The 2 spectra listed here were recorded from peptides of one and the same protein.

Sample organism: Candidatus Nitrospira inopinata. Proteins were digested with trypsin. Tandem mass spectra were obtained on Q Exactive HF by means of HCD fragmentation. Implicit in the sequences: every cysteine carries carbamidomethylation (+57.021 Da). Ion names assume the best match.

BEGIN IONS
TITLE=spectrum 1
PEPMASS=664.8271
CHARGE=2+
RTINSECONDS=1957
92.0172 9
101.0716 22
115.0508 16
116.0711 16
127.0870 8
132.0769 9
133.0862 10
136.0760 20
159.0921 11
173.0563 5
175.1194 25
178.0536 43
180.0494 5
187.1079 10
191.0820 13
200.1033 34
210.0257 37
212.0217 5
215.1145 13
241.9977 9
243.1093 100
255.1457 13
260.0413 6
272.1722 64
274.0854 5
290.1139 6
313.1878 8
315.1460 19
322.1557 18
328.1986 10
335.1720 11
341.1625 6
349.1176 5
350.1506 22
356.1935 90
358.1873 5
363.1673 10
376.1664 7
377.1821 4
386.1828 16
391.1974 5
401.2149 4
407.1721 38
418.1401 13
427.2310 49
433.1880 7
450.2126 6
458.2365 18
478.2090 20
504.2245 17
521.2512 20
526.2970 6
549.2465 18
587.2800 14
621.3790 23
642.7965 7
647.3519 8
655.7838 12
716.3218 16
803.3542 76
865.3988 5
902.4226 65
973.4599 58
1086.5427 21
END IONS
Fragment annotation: 175.1194 y_1+ +R; 272.1722 y_2+ +P; 401.2149 y_3+ +E; 458.2365 y_4+ +G; 587.2800 y_5+ +E; 716.3218 y_6+ +E; 803.3542 y_7+ +S; 902.4226 y_8+ +V; 973.4599 y_9+ +A; 1086.5427 y_10+ +L; 115.0508 b_1+ +[+43.0058]-A; 243.1093 b_2+ +Q; 356.1935 b_3+ +L; 427.2310 b_4+ +A; 526.2970 b_5+ +V; 255.1457 y_2-NH3+; 350.1506 y_6-NH3++; 215.1145 a_2+; 328.1986 a_3+; 187.1079 int. VS; 313.1878 int. QLA; 101.0716 imm. Q
Leading candidate: [+43.0058]-AQLAVSEEGEPR
Assignment confidence: 90%

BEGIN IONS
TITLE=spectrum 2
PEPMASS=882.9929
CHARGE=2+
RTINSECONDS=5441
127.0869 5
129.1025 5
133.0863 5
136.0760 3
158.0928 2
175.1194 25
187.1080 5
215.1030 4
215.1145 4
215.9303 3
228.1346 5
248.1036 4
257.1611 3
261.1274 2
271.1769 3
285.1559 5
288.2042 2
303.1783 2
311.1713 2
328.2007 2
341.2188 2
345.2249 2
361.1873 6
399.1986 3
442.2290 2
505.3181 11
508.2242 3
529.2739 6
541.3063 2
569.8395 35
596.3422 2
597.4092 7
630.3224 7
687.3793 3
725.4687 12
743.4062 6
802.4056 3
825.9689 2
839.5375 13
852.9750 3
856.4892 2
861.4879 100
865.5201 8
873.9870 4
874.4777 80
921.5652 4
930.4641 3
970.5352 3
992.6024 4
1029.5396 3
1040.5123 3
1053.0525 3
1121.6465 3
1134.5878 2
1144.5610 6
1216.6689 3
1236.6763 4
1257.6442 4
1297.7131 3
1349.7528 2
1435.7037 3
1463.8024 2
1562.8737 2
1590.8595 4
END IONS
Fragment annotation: 175.1194 y_1+ +R; 288.2042 y_2+ +L; 725.4687 y_6+; 505.3181 y_9++ +AGR; 569.8395 y_10++ +E; 825.9689 y_15++; 285.1559 b_3+ +[+43.0058]-AGL; 399.1986 b_4+ +N; 1040.5123 b_10+; 1590.8595 b_15+; 158.0928 y_1-NH3+; 271.1769 y_2-NH3+; 921.5652 y_8-NH3+; 992.6024 y_9-NH3+; 1121.6465 y_10-NH3+; 1236.6763 y_11-NH3+; 1349.7528 y_12-NH3+; 1463.8024 y_13-NH3+; 257.1611 a_3+; 1562.8737 a_15+; 873.9870 prec-H2O++; 874.4777 prec-NH3++; 228.1346 int. LN; 341.2188 int. LNL
Leading candidate: [+43.0058]-AGLNLDEAGRPNLILR
Assignment confidence: 90%

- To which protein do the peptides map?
  Uncharacterized protein (NITINOP_0677, A0A0S4KTF0).

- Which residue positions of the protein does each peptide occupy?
  AQLAVSEEGEPR (61-72), AGLNLDEAGRPNLILR (264-279).

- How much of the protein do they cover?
  28 of 373 residues covered (8%).